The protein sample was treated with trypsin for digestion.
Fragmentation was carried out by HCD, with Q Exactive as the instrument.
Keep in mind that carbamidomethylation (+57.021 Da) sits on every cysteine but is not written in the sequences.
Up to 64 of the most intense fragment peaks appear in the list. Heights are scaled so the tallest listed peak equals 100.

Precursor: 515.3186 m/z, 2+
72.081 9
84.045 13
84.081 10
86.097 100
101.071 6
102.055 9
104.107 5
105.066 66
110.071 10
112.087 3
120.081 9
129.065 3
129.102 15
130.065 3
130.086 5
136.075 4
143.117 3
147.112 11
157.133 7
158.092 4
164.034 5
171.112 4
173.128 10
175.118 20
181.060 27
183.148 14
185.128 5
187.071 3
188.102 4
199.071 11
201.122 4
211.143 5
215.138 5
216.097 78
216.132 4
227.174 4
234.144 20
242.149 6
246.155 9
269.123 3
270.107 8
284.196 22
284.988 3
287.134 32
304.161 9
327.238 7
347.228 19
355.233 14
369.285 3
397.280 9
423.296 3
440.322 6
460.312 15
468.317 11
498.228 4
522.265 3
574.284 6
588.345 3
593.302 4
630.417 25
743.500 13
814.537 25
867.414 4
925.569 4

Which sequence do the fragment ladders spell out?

Precursor m/z 515.3186, charge 2+, neutral mass 1028.623 Da.

y series (read from the C-terminus; start 19.018, water plus a proton):
y1 147.112: +128.094 = K
y2 234.144: +87.032 = S
y3 347.228: +113.084 = L/I
y4 460.312: +113.084 = L/I
y6 630.417: +170.105 = a gap that may be A + V, or G + L/I (this step gives no order)
y7 743.500: +113.083 = L/I
y8 814.537: +71.037 = A
What remains between the final y ion and the whole peptide (MH+)? 215.09 = a gap that may be N + T, or Q + S (this step gives no order)

b ladder from the N-terminus, baseline proton = 1.007:
b2 216.097: +215.090 = a gap that may be N + T, or Q + S (this step gives no order)
b3 287.134: +71.037 = A

The steps fix {215.090}AL{170.105}LLSK, where a mass stands for residues that they leave open. Leu and Ile weigh the same, so both are written L.

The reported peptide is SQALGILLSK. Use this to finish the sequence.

SQ accounts for the 215.090 gap (calc. 215.091).
GI accounts for the 170.105 gap (calc. 170.106).
Total: 1028.623 Da calculated, 1028.623 Da from the precursor.

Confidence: 99%
Peak identities:
86.097,imm L/I
216.097,b(2)
287.134,b(3)
814.537,y(8)
630.417,y(6)
284.196,int(LGI)
234.144,y(2)
347.228,y(3)
460.312,y(4)
129.102,y(1)-H2O
355.233,int(ALGI)
743.500,y(7)
84.045,imm Q-NH3
199.071,b(2)-NH3
147.112,y(1)
84.081,imm K-NH3
173.128,int(LS-CO)
397.280,int(LGIL)
270.107,b(3)-NH3
157.133,int(AL-CO)
242.149,int(ALG)
101.071,imm Q
130.086,y(1)-NH3
185.128,int(AL)
188.102,a(2)
171.112,int(LG)
216.132,y(2)-H2O
925.569,y(9)-NH3
227.174,int(IL)
201.122,int(LS)
143.117,int(LG-CO)
269.123,b(3)-H2O